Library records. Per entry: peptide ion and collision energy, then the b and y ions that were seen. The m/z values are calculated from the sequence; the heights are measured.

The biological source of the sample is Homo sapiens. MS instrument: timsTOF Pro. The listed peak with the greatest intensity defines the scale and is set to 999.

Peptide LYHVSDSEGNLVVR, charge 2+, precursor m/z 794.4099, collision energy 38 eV
'274.187' '643' <y2>,
'414.214' '999' <b3>,
'486.340' '424' <y4>,
'513.282' '609' <b4>,
'600.314' '291' <b5>,
'600.383' '249' <y5>,
'657.404' '394' <y6>,
'715.341' '261' <b6>,
'786.447' '171' <y7>,
'802.373' '103' <b7>,
'873.479' '403' <y8>,
'931.416' '56' <b8>,
'988.506' '729' <y9>,
'1075.538' '793' <y10>,
'1174.606' '467' <y11>,
'1215.564' '369' <b11>,
'1311.665' '193' <y12>,
'1314.632' '296' <b12>,
'1413.701' '296' <b13>

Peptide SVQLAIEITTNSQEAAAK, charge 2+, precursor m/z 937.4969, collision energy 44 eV
'289.187' '504' <y3>,
'315.166' '457' <b3>,
'360.224' '452' <y4>,
'428.250' '999' <b4>,
'489.267' '52' <y5>,
'499.287' '438' <b5>,
'612.372' '885' <b6>,
'617.325' '595' <y6>,
'704.357' '309' <y7>,
'741.414' '438' <b7>,
'818.400' '290' <y8>,
'854.498' '181' <b8>,
'919.448' '447' <y9>,
'955.546' '143' <b9>,
'1020.496' '918' <y10>,
'1056.594' '105' <b10>,
'1133.580' '875' <y11>,
'1170.636' '342' <b11>,
'1262.622' '666' <y12>,
'1375.706' '438' <y13>,
'1446.743' '423' <y14>,
'1559.828' '133' <y15>,
'1585.807' '619' <b15>

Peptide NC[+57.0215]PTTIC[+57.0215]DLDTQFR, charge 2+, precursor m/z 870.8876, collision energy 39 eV
'275.081' '999' <b2>,
'372.134' '768' <b3>,
'551.294' '778' <y4>,
'574.229' '736' <b5>,
'666.321' '946' <y5>,
'687.313' '904' <b6>,
'847.344' '694' <b7>,
'894.432' '200' <y7>,
'1054.462' '431' <y8>,
'1167.546' '768' <y9>,
'1268.594' '284' <y10>,
'1369.642' '431' <y11>,
'1466.694' '431' <y12>

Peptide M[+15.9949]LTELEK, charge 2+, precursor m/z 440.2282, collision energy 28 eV
'261.127' '796' <b2>,
'276.155' '940' <y2>,
'362.174' '999' <b3>,
'389.239' '610' <y3>,
'518.282' '483' <y4>,
'619.330' '813' <y5>,
'732.414' '737' <y6>